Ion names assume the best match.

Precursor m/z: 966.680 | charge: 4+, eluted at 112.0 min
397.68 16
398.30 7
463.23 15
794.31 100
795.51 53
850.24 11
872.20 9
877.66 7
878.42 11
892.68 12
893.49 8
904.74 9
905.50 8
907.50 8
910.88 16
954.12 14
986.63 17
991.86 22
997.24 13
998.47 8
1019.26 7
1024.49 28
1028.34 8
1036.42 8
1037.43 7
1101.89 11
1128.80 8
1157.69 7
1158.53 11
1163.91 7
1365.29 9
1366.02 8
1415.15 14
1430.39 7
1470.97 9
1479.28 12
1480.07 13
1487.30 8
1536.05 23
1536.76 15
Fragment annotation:
y_5^2	397.68
y_2	463.23
y_5	794.31
b_5	850.24
y_6	907.50
y_16^2	991.86
b_6	997.24
b_16^2	1028.34
y_7	1036.42
b_18^2	1157.69
b_23-H3PO4^2	1366.02
b_24-H3PO4^2	1430.39
b_24^2	1479.28
b_25^2	1536.05
ID: [+229.1629]-DYNDLFDGDDMS[+79.9663]NAGDFLNDNAVEIPSFSK[+229.1629] (85%); or [+229.1629]-DY[+79.9663]NDLFDGDDMSNAGDFLNDNAVEIPSFSK[+229.1629] (5%)
Positional isomers that this scan does not fully resolve.
Formula: C159[13C]8H246N37[15N]2O62PS; Monoisotopic mass: 3862.6963 Da; Intensity explained: 44%; Cleavages seen: 9 of 29; Protein: WD repeat and HMG-box DNA-binding protein 1 (WDHD1, O75717); Position in protein: 322-351; Order not fixed by the main ion series: D1-L5, D7-A14, G15-D16, F17-L18, N19-V23, P26-F28, S29-K30

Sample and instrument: The sample is from Homo sapiens. Sample details: strain: HEK293T; material: cells; extract: phosphopeptide enrichment (Fe-NTA); fraction: 6. Peptides were generated by digestion with trypsin. Spectra were acquired by CID fragmentation; the instrument was Orbitrap Fusion Lumos. Expect fragment mass errors of up to 0.5 m/z.